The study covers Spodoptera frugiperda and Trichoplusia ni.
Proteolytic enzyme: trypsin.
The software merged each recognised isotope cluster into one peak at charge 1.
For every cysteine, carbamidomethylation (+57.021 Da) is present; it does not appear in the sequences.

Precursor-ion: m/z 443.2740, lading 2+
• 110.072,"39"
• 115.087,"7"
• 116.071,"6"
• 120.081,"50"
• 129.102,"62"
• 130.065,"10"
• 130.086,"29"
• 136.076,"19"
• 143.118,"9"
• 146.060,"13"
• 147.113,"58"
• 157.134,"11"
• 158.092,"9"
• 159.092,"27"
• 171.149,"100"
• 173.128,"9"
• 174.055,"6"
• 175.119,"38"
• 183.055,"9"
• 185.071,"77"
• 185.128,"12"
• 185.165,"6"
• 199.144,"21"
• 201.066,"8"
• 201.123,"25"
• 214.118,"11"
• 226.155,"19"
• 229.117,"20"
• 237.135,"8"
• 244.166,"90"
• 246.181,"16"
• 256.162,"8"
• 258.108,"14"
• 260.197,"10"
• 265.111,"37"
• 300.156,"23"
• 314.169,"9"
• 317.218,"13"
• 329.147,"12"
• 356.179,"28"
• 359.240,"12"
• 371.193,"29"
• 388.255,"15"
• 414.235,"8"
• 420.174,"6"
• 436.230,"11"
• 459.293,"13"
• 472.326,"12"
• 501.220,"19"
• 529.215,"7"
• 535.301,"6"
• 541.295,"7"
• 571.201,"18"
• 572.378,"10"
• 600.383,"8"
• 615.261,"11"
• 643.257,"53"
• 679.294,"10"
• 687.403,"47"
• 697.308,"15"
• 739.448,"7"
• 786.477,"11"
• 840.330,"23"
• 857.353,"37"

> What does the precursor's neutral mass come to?
884.533 Da, i.e. (m/z − 1.00728) × 2.

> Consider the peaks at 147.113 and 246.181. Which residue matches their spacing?
Here the gap is 99.068, a match for valine (V) with its residue mass of 99.068.

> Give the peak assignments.
mz,ion
147.113,y1 +K
246.181,y2 +V
317.218,y3 +A
388.255,y4 +A
459.293,y5 +A
572.378,y6 +I
687.403,y7 +D
786.477,y8 +V
199.144,b2 +VV
314.169,b3 +D
129.102,y1-H2O
130.086,y1-NH3
171.149,a2
214.118,internal-AAA
300.156,internal-DIA
371.193,internal-DIAA

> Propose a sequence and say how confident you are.
VVDIAAAVK (firm, 99%)

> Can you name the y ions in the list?
y1, y2, y3, y4, y5, y6, y7 and y8.